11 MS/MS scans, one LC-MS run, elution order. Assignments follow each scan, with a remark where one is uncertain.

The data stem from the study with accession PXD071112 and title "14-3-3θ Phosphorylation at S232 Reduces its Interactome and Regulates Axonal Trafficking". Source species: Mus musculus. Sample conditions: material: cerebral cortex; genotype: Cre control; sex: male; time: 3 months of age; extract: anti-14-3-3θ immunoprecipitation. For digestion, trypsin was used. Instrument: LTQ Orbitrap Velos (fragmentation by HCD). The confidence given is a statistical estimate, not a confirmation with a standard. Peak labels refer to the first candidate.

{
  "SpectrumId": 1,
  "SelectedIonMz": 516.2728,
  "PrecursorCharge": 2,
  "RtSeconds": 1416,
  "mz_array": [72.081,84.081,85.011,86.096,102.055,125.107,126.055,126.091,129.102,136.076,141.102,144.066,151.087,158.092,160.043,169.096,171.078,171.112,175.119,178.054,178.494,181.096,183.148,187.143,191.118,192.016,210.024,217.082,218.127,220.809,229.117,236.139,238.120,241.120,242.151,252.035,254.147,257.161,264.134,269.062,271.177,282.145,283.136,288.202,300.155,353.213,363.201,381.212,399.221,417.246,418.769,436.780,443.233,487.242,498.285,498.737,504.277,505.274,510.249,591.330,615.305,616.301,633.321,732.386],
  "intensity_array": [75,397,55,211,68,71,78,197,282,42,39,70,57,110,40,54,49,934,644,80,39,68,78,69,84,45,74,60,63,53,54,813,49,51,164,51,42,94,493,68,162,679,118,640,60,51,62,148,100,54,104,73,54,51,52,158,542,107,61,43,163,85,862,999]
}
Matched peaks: immonium V 72.081, immonium K-NH3 84.081, immonium L/I 86.096, immonium E 102.055, a1 144.066, y1-NH3 158.092, y1 175.119, internal-ES 217.082, internal-VE 229.117, y2-NH3 271.177, b2-H2O 282.145, y2 288.202, b2 300.155, b3-H2O 381.212, b3 399.221, y3 417.246, y4-NH3 487.242, y4 504.277, b4-H2O 510.249, b5 615.305, y5-NH3 616.301, y5 633.321, y6 732.386
Candidate: (+42.01)-EKVESELR (probable, 90%)

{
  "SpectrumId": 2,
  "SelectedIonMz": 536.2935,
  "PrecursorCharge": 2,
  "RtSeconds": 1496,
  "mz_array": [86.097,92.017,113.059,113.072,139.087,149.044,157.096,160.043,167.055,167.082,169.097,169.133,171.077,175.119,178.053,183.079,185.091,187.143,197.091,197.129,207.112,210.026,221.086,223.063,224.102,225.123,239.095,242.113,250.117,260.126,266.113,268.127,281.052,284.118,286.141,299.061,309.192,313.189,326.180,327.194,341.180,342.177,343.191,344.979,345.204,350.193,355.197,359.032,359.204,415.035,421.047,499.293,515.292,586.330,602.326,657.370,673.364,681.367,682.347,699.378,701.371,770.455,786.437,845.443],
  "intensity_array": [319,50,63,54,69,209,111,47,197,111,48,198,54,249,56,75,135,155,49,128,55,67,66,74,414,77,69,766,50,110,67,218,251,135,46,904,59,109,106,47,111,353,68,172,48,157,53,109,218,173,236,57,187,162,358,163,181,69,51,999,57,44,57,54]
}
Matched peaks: immonium L/I 86.097, a2 157.096, b2-H2O 167.082, y1 175.119, b2 185.091, b3-H2O 268.127, b3 286.141, internal-SGVP 341.180, y3-NH3 342.177, y3 359.204, y5 515.292, y6 602.326, y7 673.364, y8 786.437
Candidate: (+26.02)-ASTLASGVPSR (likely, 65%)

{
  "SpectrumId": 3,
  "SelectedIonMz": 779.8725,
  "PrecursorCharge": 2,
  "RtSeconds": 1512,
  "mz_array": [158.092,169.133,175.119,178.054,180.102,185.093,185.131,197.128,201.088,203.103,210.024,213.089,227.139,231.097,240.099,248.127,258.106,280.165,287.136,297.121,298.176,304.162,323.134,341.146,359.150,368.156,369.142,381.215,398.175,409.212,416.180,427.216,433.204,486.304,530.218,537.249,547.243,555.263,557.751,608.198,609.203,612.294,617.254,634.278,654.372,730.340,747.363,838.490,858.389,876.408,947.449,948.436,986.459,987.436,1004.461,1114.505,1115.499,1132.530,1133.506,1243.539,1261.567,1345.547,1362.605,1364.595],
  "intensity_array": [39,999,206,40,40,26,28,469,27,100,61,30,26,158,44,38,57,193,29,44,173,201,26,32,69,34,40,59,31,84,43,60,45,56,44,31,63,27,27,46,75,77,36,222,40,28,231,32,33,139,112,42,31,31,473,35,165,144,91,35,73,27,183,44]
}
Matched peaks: y1-NH3 158.092, a2 169.133, y1 175.119, b2 197.128, internal-AE 201.088, internal-TE-CO 203.103, internal-TE-H2O 213.089, internal-TE 231.097, internal-EQ-H2O 240.099, internal-EQ 258.106, b3-H2O 280.165, y2-NH3 287.136, b3 298.176, y2 304.162, b4-H2O 409.212, y3-NH3 416.180, b4 427.216, y3 433.204, y4-NH3 530.218, y4 547.243, y10-H2O 2+ 557.751, b6 612.294, y5-NH3 617.254, y5 634.278, y6-NH3 730.340, y6 747.363, y7-H2O 858.389, y7 876.408, y8 947.449, y9-H2O 986.459, y9-NH3 987.436, y9 1004.461, y10-H2O 1114.505, y10-NH3 1115.499, y10 1132.530, y11-H2O 1243.539, y11 1261.567, y12 1362.605
Candidate: (+26.02)-AVTEQGAELSNEER (probable, 85%)

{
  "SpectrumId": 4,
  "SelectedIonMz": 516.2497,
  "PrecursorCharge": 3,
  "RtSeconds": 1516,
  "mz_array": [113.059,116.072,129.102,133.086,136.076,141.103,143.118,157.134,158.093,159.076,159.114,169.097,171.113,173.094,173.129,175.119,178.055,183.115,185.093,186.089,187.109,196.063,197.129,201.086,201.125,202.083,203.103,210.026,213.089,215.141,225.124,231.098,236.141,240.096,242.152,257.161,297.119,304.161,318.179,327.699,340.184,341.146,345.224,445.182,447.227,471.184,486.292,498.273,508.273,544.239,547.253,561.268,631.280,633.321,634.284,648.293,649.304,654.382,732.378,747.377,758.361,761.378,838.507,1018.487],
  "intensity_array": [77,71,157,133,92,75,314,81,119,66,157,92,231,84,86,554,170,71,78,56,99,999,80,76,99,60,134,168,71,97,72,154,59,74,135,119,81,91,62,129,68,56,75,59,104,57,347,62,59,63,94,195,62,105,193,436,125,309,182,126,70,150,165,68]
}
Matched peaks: a2 143.118, y1-NH3 158.093, b2 171.113, y1 175.119, y2 304.161, y3 447.227, y4-NH3 544.239, y4 561.268, y5-NH3 631.280, y5 648.293, y6 761.378, y9 1018.487
Candidate: AVTEQGAELSNE(+14.02)ER (possible, 55%); alternatively AVTEQGAELSNEE(+14.02)R (unlikely, 35%)
Same sequence; the site is what is uncertain.

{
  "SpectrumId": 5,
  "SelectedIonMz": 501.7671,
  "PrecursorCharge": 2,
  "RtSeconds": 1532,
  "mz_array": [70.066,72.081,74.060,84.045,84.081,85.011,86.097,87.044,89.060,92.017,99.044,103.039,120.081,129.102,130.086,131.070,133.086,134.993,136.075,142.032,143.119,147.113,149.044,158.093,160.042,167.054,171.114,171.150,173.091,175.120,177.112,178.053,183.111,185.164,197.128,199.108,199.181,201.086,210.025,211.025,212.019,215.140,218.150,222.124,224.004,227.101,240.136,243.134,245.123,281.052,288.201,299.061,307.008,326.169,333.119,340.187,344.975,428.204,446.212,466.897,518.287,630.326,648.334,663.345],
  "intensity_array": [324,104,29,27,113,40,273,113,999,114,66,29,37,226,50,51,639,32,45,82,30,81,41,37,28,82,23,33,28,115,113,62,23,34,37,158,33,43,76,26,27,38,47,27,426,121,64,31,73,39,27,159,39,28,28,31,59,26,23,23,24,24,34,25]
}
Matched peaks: immonium P 70.066, immonium T 74.060, immonium E-H2O 84.045, immonium K-NH3 84.081, immonium L/I 86.097, y1-H2O 129.102, y1-NH3 130.086, y1 147.113, a2 199.108, y2 218.150, b2 227.101, b3 340.187, y6 663.345
Candidate: PELAC(+57.02)TLAK (unlikely, 30%)

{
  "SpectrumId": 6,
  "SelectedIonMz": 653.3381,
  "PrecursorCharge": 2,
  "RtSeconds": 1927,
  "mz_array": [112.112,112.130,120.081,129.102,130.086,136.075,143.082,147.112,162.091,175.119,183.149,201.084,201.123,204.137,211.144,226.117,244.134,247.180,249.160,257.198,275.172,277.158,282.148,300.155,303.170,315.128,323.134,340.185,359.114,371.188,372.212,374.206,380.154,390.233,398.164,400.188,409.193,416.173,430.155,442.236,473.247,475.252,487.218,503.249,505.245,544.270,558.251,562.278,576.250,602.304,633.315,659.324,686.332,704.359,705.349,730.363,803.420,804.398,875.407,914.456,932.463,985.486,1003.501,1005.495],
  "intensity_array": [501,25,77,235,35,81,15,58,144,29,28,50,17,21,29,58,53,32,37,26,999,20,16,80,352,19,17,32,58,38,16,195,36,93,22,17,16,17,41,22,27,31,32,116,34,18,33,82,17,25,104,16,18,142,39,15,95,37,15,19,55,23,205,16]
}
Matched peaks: y1-H2O 129.102, y1-NH3 130.086, immonium Y 136.075, internal-AA 143.082, y1 147.112, a1 162.091, internal-AE 201.084, y2-H2O 257.198, a2 275.172, internal-AEV 300.155, b2 303.170, internal-AAGD 315.128, internal-AEVA 371.188, b3 374.206, y3 390.233, internal-GDDK 416.173, a4 475.252, b4 503.249, y5-H2O 544.270, y5 562.278, b5 602.304, y6 633.315, y7-H2O 686.332, y7 704.359, y8 803.420, y9-H2O 914.456, y9 932.463, y10-H2O 985.486, y10 1003.501
Candidate: (+26.02)-YLAEVAAGDDKK (probable, 85%)

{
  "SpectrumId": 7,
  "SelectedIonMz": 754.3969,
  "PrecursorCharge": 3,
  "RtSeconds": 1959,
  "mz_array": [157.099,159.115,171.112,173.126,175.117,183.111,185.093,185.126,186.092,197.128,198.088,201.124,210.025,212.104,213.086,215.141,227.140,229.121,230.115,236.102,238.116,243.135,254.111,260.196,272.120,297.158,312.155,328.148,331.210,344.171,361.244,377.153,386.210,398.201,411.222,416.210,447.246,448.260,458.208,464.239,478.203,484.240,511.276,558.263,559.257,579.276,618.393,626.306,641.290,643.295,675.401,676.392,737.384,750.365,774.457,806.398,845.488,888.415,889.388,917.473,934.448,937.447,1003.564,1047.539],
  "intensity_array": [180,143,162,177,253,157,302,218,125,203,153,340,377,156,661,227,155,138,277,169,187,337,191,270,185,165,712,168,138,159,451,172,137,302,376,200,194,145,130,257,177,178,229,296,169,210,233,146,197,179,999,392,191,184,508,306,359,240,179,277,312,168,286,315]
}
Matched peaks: internal-SAA-H2O 212.104, internal-SAA 230.115, y2 260.196, b3 328.148, y3 361.244, b5 558.263, y6 618.393, b6-H2O 641.290, y7 675.401, y8 774.457, b8 888.415, y11 1003.564
Candidate: (+27.99)-ADIVMTQTPSSVSAAVGGTVTIK (unlikely, 30%)

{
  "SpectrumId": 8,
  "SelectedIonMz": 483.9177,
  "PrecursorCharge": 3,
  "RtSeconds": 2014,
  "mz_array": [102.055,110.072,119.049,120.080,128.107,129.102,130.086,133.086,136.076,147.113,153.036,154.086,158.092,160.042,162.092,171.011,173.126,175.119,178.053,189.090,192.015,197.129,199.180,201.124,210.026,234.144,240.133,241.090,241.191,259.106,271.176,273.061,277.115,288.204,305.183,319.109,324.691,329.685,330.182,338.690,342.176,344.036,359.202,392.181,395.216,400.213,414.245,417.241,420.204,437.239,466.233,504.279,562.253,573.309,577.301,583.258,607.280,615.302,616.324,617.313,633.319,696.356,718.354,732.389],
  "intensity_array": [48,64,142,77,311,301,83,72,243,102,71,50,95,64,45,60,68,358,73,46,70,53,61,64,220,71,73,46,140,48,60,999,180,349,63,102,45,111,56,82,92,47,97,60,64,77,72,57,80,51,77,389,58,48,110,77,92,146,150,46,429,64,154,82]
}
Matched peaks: immonium E 102.055, immonium Y 136.076, y1-NH3 158.092, y1 175.119, y2-NH3 271.176, a2 277.115, y2 288.204, y3-NH3 400.213, internal-REK 414.245, y3 417.241, y4 504.279, y9 2+ 573.309, y5-H2O 615.302, y5 633.319, b5 718.354, y6 732.389
Candidate: (+26.02)-DYREKVESELR (likely, 75%)

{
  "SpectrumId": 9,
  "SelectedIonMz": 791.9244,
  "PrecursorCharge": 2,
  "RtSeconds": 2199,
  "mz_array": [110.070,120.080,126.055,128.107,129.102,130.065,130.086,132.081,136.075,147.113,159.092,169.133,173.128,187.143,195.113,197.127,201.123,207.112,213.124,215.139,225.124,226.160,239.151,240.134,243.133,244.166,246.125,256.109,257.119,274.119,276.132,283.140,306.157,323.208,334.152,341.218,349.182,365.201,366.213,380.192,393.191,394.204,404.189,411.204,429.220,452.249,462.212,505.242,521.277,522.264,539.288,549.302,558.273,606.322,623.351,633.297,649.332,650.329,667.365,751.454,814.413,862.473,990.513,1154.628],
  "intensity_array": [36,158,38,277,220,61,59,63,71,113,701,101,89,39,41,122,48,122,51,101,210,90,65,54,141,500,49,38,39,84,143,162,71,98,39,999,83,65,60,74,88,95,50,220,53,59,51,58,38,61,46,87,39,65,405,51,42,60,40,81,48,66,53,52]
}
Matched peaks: immonium F 120.080, a1 128.107, y1-H2O 129.102, y1-NH3 130.086, y1 147.113, immonium W 159.092, internal-PP 195.113, a2 215.139, b2-H2O 225.124, b2 243.133, y2 244.166, internal-SW-CO 246.125, internal-SW-H2O 256.109, internal-SW 274.119, internal-FQ 276.132, internal-PGQ 283.140, y3-H2O 323.208, y3 341.218, internal-PGQP 380.192, b3-H2O 411.204, b3 429.220, y4-NH3 452.249, internal-WFQ 462.212, b4-H2O 558.273, y6-NH3 606.322, y6 623.351, y7 751.454, y8-NH3 862.473, y10 1154.628
Candidate: (+42.01)-LSWFQQKPGQPPK (probable, 90%)

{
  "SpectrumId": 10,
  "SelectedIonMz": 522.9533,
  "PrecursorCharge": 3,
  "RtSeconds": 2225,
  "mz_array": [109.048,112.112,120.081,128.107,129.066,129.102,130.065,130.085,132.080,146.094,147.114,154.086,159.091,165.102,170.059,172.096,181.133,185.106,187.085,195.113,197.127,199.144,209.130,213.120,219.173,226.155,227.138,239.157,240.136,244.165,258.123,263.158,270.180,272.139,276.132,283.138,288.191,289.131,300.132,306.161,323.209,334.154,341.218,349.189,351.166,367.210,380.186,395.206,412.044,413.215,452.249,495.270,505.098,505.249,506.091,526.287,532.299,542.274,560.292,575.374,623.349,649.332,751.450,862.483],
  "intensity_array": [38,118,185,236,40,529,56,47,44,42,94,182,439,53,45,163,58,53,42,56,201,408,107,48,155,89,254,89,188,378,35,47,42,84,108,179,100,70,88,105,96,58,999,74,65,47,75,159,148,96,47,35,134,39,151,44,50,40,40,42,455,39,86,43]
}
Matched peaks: immonium F 120.081, a1 128.107, y1-H2O 129.102, y1-NH3 130.085, y1 147.114, immonium W 159.091, internal-PP 195.113, a2 199.144, b2-H2O 209.130, y2-H2O 226.155, b2 227.138, y2 244.165, internal-AW 258.123, internal-FQ 276.132, internal-PGQ 283.138, internal-WF-CO 306.161, y3-H2O 323.209, internal-WF 334.154, y3 341.218, b3-H2O 395.206, b3 413.215, y4-NH3 452.249, b4-H2O 542.274, b4 560.292, y6 623.349, y7 751.450, y8-NH3 862.483
Candidate: (+42.01)-LAWFQQKPGQPPK (probable, 85%)

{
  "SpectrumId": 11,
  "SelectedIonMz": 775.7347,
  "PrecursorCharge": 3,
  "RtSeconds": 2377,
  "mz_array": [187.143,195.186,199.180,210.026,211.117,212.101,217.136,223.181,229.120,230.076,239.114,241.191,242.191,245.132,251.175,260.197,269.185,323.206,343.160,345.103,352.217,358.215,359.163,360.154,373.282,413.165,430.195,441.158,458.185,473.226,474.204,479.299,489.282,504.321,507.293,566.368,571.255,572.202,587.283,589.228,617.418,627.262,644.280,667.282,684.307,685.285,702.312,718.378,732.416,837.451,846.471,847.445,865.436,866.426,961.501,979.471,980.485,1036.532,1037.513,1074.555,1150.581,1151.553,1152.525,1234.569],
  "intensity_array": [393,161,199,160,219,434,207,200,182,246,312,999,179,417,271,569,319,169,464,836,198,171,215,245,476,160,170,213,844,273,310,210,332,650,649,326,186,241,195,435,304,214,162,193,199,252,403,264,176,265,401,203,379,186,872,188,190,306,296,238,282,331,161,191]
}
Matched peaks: y3 2+ 187.143, a2 241.191, b2-H2O 251.175, y2 260.197, b2 269.185, internal-LDN 343.160, internal-DND 345.103, b3-H2O 352.217, internal-IML 358.215, y3 373.282, internal-LDND 458.185, internal-NDIM 474.204, a4 479.299, b4-H2O 489.282, y4 504.321, b4 507.293, y5 617.418, internal-PNFNGN 644.280, b6 718.378, y7 846.471, b7-H2O 847.445, y8 961.501, b9 1036.532, b10 1150.581, b11-NH3 1234.569
Candidate: (+42.01)-IITHPNFNGNTLDNDIMLIK (probable, 85%)